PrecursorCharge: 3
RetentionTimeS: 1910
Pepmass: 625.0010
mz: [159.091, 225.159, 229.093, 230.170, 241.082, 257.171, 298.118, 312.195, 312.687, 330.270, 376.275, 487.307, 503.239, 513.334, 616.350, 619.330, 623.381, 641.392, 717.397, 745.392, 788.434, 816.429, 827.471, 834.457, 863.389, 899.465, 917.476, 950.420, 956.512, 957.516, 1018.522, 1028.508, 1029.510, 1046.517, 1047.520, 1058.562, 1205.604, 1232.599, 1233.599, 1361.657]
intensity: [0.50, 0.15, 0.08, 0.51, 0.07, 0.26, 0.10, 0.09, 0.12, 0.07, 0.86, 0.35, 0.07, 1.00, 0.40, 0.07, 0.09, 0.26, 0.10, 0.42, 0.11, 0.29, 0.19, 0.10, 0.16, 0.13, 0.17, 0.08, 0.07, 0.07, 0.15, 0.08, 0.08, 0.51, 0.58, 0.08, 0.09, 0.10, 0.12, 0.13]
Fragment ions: 376.28 -> y1+, 513.33 -> y2+, 257.17 -> y2++, 641.39 -> y3+, 827.47 -> y4+, 956.51 -> y5+, 487.31 -> b2+, 616.35 -> b3+, 745.39 -> b4+, 816.43 -> b5+, 917.48 -> b6+, 1046.52 -> b7+, 1232.60 -> b8+, 623.38 -> y3-H2O+, 312.69 -> y3-NH3++, 899.47 -> b6-H2O+, 1028.51 -> b7-H2O+, 330.27 -> a1+, 717.40 -> a4+, 788.43 -> a5+, 1018.52 -> a7+, 159.09 -> immonium W, 230.17 -> cleaved tag, 957.52 -> y5+ 13C, 1029.51 -> b7-H2O+ 13C, 1047.52 -> b7+ 13C, 1233.60 -> b8+ 13C
Call: K[TMT6plex]EEEATEWQHK[TMT6plex] (confidence 0.65) / [TMT6plex]-KEEEATEWQHK[TMT6plex] (confidence 0.30)
The peaks do not settle the modification site.
Taxon: Mus musculus; Precursor neutral mass: 1871.981 Da

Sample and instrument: Sample origin: Mus musculus. Experimental condition: run type: fraction series; material: liver; genotype: Hlcs floxed; time: 24 h fasted; tmt mix: eGFP-injected control and iCre-injected Hlcs liver knockout; fraction: 24. Protease: trypsin. Instrument: Orbitrap Fusion Lumos; fragmentation: HCD.